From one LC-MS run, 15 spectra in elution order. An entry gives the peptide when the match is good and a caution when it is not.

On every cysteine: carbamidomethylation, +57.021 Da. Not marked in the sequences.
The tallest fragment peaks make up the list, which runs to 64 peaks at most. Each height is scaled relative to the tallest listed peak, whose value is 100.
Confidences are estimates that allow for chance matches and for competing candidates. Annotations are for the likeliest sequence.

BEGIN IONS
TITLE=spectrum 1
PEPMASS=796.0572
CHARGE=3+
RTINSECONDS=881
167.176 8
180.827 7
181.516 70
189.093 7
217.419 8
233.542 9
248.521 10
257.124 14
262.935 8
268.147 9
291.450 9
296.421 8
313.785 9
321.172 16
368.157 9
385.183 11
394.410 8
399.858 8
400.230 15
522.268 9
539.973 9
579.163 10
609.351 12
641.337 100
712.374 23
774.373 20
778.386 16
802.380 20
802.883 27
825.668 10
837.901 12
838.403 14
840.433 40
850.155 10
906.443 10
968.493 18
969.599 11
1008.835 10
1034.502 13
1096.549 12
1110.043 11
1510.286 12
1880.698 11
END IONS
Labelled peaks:
- 400.230: y3 +PQR
- 641.337: y6 +PGS
- 321.172: y6++
- 712.374: y7 +A
- 840.433: y9 +GA
- 968.493: y10 +Q
- 1096.549: y11 +Q
- 522.268: b5
- 778.386: b7 +QQ
- 906.443: b8 +Q
- 1034.502: b9 +Q
- 257.124: internal-QGA
- 385.183: internal-QQQ
Shortlist:
* APPQQQQQQQQQQGAAPGSPQR: 0.90

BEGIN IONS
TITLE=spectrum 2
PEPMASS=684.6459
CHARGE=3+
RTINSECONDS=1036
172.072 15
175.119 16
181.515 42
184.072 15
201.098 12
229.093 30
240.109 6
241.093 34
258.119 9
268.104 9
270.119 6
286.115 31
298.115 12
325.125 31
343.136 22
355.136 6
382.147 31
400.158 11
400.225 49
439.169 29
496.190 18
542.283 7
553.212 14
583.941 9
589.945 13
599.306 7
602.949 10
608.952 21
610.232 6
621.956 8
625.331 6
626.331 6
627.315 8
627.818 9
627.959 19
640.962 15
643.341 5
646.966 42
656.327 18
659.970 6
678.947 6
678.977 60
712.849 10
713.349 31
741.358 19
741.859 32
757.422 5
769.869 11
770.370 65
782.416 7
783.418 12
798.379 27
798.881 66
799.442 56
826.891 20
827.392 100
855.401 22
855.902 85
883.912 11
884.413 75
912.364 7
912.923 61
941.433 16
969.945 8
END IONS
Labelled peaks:
- 175.119: y1 +R
- 799.442: y6
- 400.225: y6++
- 627.315: y12++
- 712.849: y15++ +GGG
- 741.358: y16++ +G
- 769.869: y17++ +G
- 798.379: y18++ +G
- 826.891: y19++ +G
- 855.401: y20++ +G
- 883.912: y21++ +G
- 172.072: b3 +GGG
- 229.093: b4 +G
- 286.115: b5 +G
- 343.136: b6 +G
- 400.158: b7 +G
- 782.416: y6-NH3
- 268.104: b5-H2O
- 325.125: b6-H2O
- 382.147: b7-H2O
- 439.169: b8-H2O
- 496.190: b9-H2O
- 553.212: b10-H2O
- 610.232: b11-H2O
- 201.098: a4
- 258.119: a5
- 625.331: internal-PERLE
- 627.818: y12++ iso1
- 741.859: y16++ iso1
Shortlist:
* GGGGGGGGGGGGGGGGGPADPERLER: 0.90

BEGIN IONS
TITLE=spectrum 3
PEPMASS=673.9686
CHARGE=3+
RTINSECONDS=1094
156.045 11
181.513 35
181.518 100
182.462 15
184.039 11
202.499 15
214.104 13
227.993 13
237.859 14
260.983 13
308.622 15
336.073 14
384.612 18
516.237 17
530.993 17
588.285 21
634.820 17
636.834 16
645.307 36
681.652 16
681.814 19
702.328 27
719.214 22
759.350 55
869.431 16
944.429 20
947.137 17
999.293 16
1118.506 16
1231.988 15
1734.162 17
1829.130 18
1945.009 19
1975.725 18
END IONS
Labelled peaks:
- 588.285: y7
- 645.307: y8 +G
- 702.328: y9 +G
- 759.350: y10 +G
- 944.429: y13 +GGA
- 516.237: y14++ +S
Shortlist:
* EAANAAMSTAASGGAGGGGGGGANR: 0.90

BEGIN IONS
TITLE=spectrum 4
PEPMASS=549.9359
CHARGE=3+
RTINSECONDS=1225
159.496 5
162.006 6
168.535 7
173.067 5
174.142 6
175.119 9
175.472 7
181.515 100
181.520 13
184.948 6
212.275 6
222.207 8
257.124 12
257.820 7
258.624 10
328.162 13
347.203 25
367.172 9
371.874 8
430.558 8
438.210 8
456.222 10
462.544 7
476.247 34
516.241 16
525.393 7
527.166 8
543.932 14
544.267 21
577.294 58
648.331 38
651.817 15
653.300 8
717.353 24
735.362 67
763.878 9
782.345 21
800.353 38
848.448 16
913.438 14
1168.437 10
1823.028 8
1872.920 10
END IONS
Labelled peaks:
- 175.119: y1 +R
- 347.203: y3 +TA
- 476.247: y4 +E
- 577.294: y5 +T
- 648.331: y6 +A
- 735.362: y7 +S
- 848.448: y8 +L
- 257.124: b4
- 328.162: b5 +A
- 456.222: b7 +GA
- 800.353: b11
- 913.438: b12 +L
- 717.353: y7-H2O
- 651.817: y14-H2O++
- 367.172: b6-H2O
- 438.210: b7-H2O
- 653.300: b10-H2O
- 782.345: b11-H2O
- 543.932: precursor-H2O+++
- 544.267: precursor-H2O+++ iso1
Shortlist:
* AGAGAGAGGTELSATETAR: 0.99

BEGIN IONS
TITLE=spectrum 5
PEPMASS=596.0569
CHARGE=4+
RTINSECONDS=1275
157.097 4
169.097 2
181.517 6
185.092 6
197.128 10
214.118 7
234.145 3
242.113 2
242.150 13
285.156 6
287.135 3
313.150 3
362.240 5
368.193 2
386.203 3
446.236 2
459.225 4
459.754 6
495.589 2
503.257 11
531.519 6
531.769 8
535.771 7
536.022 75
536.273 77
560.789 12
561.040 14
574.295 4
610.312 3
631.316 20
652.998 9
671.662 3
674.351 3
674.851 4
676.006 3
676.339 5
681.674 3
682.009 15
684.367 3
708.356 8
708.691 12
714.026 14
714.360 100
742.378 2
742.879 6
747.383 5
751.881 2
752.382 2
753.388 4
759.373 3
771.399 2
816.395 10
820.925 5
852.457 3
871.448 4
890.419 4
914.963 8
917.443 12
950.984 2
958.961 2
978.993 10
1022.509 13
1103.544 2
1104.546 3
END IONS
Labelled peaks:
- 234.145: y2 +SK
- 362.240: y3 +K
- 459.754: y8++
- 681.674: y20+++
- 714.026: y21+++ +P
- 535.771: y21++++
- 242.150: b3 +AAV
- 742.378: b9
- 242.113: internal-PSG
- 313.150: internal-PSGA
Shortlist:
* AAVPSGASTGVHEAVELRDGDKSK: 0.90
Probably co-isolated: AAAATGAGLSVTGQGAGGGGQK (3+, m/z 596.31): b3 214.118, b4 285.156, b5 386.203, y5 446.236, y6 503.257, y7 574.295, y8 631.316, b9 684.367, y9 759.373, b10 771.399, y10 816.395, y11 917.443, y13 1103.544

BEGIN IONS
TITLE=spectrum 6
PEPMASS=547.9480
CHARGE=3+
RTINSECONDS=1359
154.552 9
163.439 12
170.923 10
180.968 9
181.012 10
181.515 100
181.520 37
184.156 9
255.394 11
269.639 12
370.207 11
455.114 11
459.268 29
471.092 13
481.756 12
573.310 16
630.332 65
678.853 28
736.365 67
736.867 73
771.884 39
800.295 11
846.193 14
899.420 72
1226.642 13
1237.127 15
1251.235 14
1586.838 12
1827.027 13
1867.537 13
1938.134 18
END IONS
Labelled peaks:
- 459.268: y5
- 573.310: y6 +N
- 630.332: y7 +G
- 678.853: y14++
- 736.365: y15++ +D
- 771.884: y16++ +A
- 899.420: b9
- 736.867: y15++ iso1
Shortlist:
* VADAERDAALGNGGLGR: 0.90

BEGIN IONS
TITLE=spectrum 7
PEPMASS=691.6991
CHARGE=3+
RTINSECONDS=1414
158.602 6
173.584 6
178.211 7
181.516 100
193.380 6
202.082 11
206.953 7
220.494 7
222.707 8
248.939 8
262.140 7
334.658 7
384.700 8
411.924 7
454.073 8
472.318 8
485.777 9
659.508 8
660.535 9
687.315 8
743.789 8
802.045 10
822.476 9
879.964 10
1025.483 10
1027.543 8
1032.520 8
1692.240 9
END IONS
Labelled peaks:
- 262.140: y2 +DK
- 879.964: y16++
- 202.082: b2 +SN
- 1027.543: y9-NH3
Shortlist:
* SNIKEADSAINAQKVEIDK: 0.60
* another sequence or form: 0.40

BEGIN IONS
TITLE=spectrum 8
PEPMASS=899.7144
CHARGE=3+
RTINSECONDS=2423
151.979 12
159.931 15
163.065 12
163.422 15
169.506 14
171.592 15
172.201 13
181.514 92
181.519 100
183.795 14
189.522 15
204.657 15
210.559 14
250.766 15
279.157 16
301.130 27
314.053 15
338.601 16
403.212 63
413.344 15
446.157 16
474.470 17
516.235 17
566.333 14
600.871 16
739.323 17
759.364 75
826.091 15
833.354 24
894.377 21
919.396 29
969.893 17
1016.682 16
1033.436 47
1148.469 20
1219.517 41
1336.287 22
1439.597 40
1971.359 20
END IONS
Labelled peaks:
- 403.212: y3 +PMR
- 759.364: y6 +PCV
- 919.396: y7 +C
- 1033.436: y8 +N
- 1219.517: y9 +W
- 1439.597: y11 +GY
- 301.130: b2 +HY
- 969.893: b16++
Shortlist:
* HYDDKEAEAAQGYWNCPCVPMR: 0.90

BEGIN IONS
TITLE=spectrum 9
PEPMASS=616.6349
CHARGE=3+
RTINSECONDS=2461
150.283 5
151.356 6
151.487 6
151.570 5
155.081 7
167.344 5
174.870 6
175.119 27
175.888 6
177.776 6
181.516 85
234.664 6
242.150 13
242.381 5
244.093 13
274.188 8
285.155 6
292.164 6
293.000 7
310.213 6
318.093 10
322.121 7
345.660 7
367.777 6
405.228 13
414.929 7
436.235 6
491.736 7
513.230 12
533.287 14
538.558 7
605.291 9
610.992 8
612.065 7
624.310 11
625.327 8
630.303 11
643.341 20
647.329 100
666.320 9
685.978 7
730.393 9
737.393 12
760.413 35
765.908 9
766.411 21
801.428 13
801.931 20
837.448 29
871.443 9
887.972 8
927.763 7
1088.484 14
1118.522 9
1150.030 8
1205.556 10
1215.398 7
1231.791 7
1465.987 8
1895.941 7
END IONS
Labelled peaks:
- 175.119: y1 +R
- 274.188: y2 +V
- 405.228: y3 +M
- 533.287: y4 +Q
- 647.329: y5 +N
- 760.413: y6 +I
- 1118.522: y9 +DDQ
- 1205.556: y10 +S
- 242.150: b2 +IQ
- 643.341: b7
- 1088.484: b11
- 630.303: y5-NH3
- 871.443: y7-NH3
- 513.230: b6-NH3
- 625.327: b7-H2O
- 318.093: internal-SDD
Shortlist:
* IQSSGGLSDDQINQMVR: 0.99

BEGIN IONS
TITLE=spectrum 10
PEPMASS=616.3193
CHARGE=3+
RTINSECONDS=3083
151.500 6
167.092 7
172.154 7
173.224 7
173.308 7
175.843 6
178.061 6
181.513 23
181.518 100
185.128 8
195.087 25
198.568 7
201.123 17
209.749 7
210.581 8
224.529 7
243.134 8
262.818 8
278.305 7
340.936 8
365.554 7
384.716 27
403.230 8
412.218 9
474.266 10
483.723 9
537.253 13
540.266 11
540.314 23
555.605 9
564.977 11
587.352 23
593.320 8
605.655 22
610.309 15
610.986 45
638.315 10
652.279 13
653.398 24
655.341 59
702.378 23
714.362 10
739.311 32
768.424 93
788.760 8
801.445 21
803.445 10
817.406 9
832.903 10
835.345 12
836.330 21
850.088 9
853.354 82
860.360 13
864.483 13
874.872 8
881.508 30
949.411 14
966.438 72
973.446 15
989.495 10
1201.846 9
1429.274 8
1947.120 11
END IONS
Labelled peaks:
- 537.253: y4
- 652.279: y5 +D
- 739.311: y6 +S
- 853.354: y7 +N
- 966.438: y8 +L
- 483.723: y8++
- 540.266: y9++ +L
- 655.341: b6
- 768.424: b7 +L
- 384.716: b7++
- 881.508: b8 +L
- 835.345: y7-H2O
- 836.330: y7-NH3
- 949.411: y8-NH3
- 638.315: b6-NH3
- 864.483: b8-NH3
- 201.123: a2
- 610.309: precursor-H2O+++
- 412.218: internal-PSNL
Shortlist:
* DIKPSNLLLNSDCMVK: 0.90

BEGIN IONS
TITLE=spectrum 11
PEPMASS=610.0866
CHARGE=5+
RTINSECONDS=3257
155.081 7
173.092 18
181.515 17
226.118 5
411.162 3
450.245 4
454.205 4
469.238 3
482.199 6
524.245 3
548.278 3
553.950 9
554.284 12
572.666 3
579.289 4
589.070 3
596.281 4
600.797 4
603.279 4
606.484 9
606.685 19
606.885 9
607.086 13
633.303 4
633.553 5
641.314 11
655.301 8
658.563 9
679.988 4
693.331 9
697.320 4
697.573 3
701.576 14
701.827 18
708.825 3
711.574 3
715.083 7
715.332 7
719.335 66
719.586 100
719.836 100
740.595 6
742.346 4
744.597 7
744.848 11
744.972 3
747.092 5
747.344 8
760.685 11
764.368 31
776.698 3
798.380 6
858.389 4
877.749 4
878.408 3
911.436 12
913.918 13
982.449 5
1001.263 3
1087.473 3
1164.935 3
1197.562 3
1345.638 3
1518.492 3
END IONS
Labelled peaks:
- 450.245: y3 +FQR
- 579.289: y4 +E
- 693.331: y5 +N
- 764.368: y6 +A
- 911.436: y7 +F
- 553.950: y13+++
- 641.314: y15+++ +FD
- 760.685: y19+++
- 798.380: y20+++ +L
- 877.749: y22+++ +TH
- 173.092: b2 +AT
- 747.344: y6-NH3
- 155.081: b2-H2O
- 226.118: b3-H2O
- 606.484: precursor-H2O^5
- 606.685: precursor-NH3^5
- 411.162: internal-GDTH
- 554.284: y13+++ iso1
- 606.885: precursor-NH3^5 iso1
- 607.086: precursor-NH3^5 iso2
Shortlist:
* ATAGDTHLGGEDFDERLVNHFANEFQR: 0.90

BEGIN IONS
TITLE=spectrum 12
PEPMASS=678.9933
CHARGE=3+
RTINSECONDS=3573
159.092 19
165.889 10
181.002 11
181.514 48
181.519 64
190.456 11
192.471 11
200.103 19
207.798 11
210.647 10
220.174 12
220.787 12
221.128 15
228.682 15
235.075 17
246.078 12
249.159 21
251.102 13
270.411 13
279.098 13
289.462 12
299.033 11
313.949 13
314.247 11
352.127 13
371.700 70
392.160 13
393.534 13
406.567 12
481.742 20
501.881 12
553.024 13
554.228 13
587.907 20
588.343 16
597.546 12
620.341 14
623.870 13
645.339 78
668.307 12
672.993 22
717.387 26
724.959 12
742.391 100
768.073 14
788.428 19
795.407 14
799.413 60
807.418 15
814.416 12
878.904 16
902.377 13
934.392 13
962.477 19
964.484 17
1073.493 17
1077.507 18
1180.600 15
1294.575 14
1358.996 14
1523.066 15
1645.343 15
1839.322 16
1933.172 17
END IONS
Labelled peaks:
- 645.339: y6
- 742.391: y7 +P
- 371.700: y7++
- 799.413: y8 +G
- 962.477: y9 +Y
- 481.742: y9++
- 1077.507: y10 +D
- 795.407: b8
- 1073.493: b10 +YD
- 249.159: a2
- 672.993: precursor-H2O+++
Shortlist:
* IYGSVAGFYDYGPPGCAIK: 0.90

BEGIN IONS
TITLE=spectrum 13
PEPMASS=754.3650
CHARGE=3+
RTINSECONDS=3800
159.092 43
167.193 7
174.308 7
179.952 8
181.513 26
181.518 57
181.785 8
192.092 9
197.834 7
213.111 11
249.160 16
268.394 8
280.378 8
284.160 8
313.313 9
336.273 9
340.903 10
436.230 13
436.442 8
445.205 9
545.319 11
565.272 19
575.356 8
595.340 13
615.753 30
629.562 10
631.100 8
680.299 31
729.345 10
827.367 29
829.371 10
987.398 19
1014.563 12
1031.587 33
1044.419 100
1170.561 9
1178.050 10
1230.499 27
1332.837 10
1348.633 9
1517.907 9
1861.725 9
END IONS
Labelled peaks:
- 436.230: y3 +FNR
- 565.272: y4 +E
- 680.299: y5 +D
- 827.367: y6 +F
- 987.398: y7 +C
- 1044.419: y8 +G
- 1230.499: y9 +W
- 615.753: y9++
- 575.356: b5
- 1031.587: b10
- 1014.563: b10-NH3
- 249.160: a2
- 159.092: imm W
Shortlist:
* IYKGLAQSGLWGCFDEFNR: 0.90

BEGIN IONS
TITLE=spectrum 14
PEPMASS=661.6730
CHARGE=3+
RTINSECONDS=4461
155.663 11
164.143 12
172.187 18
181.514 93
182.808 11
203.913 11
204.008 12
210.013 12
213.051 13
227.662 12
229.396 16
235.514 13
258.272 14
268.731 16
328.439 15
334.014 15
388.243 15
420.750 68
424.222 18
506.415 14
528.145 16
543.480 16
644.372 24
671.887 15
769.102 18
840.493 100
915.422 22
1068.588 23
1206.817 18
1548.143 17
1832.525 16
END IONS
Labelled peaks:
- 644.372: y5
- 840.493: y7 +PV
- 420.750: y7++
- 1068.588: y9 +PM
- 424.222: b3 +YLF
- 915.422: b7
Shortlist:
* YLFAYQEPMPVEQLVR: 0.90

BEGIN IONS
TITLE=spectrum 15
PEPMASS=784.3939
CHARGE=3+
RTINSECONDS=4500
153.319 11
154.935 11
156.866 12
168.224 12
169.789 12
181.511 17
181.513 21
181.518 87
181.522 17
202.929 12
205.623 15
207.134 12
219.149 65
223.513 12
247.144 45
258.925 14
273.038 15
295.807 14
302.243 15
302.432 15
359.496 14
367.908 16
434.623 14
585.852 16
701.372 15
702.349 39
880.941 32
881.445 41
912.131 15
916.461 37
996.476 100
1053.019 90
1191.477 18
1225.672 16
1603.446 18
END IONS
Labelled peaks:
- 880.941: y15++
- 916.461: y16++ +A
- 996.476: y17++ +C
- 1053.019: y18++ +I
- 702.349: y18+++
- 247.144: b2 +FV
- 219.149: a2
- 881.445: y15++ iso1
Shortlist:
* FVICATQMLESMISNPRPTR: 0.60
* another sequence or form: 0.40

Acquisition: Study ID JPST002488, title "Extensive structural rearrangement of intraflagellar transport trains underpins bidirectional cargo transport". The sample analysed here came from Chlamydomonas reinhardtii. Sample conditions: strain: CC-4422 (dhc1b-3, mt+); genotype: dhc1b-3 temperature-sensitive dynein-2 heavy chain mutant; material: cilia; treatment: 34 °C for 10 hours, in situ DSSO cross-linking; medium: Tris-acetate-phosphate (TAP); extract: DSSO cross-linked peptides, size exclusion chromatography fraction; fraction: SEC C4. Digest: trypsin. These spectra were measured on Orbitrap Eclipse.